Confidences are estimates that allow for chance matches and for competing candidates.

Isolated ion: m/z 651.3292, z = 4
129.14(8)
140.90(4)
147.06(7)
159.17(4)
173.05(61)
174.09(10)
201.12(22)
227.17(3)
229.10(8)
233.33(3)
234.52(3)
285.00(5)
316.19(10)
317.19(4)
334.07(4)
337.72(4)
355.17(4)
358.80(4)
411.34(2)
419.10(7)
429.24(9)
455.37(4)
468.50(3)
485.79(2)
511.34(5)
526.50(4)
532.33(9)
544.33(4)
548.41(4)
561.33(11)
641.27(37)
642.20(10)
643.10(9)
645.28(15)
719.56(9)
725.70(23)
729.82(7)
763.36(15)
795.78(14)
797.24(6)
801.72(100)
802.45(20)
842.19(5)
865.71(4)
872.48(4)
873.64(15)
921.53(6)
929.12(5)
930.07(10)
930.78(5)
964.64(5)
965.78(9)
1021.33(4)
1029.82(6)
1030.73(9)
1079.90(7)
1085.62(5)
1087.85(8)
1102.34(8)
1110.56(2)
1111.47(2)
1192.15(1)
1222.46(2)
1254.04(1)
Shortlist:
  SLDLDSIIAEVKAQYEDIAQKSK with a calcium ion in place of two protons (+37.947 Da); the site is not settled - highly likely
From protein: Keratin, type II cytoskeletal 1 (KRT1, P04264)
Measured neutral mass: 2601.288 Da
Peaks accounted for:
129.14(8) = y1-H2O
140.90(4) = n/a
147.06(7) = y1
159.17(4) = n/a
173.05(61) = a2
174.09(10) = n/a
201.12(22) = b2
227.17(3) = n/a
229.10(8) = n/a
233.33(3) = n/a
234.52(3) = n/a
285.00(5) = n/a
316.19(10) = b3
317.19(4) = n/a
334.07(4) = n/a
337.72(4) = y6^2+
355.17(4) = n/a
358.80(4) = n/a
411.34(2) = b4-H2O
419.10(7) = n/a
429.24(9) = b4
455.37(4) = n/a
468.50(3) = n/a
485.79(2) = n/a
511.34(5) = n/a
526.50(4) = n/a
532.33(9) = n/a
544.33(4) = n/a
548.41(4) = n/a
561.33(11) = y5
641.27(37) = y11^2+
642.20(10) = n/a
643.10(9) = n/a
645.28(15) = n/a
719.56(9) = y19-H2O^3+
725.70(23) = y19^3+
729.82(7) = n/a
763.36(15) = y20^3+
795.78(14) = n/a
797.24(6) = n/a
801.72(100) = y21^3+
802.45(20) = n/a
842.19(5) = n/a
865.71(4) = n/a
872.48(4) = n/a
873.64(15) = y15^2+
921.53(6) = n/a
929.12(5) = n/a
930.07(10) = y16^2+
930.78(5) = n/a
964.64(5) = n/a
965.78(9) = n/a
1021.33(4) = n/a
1029.82(6) = n/a
1030.73(9) = n/a
1079.90(7) = n/a
1085.62(5) = n/a
1087.85(8) = y19^2+
1102.34(8) = n/a
1110.56(2) = n/a
1111.47(2) = n/a
1192.15(1) = n/a
1222.46(2) = n/a
1254.04(1) = n/a

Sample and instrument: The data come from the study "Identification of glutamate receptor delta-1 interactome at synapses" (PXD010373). Species: Mus musculus. Sample details: strain: Swiss; material: brain synaptic membrane fraction; time: postnatal day 15; extract: immunoprecipitation, on-bead tryptic digest. Digestion protease: trypsin. The measurements used Orbitrap Fusion Lumos as the mass spectrometer and HCD for fragmentation. Fragment m/z values are accurate only to about 0.5.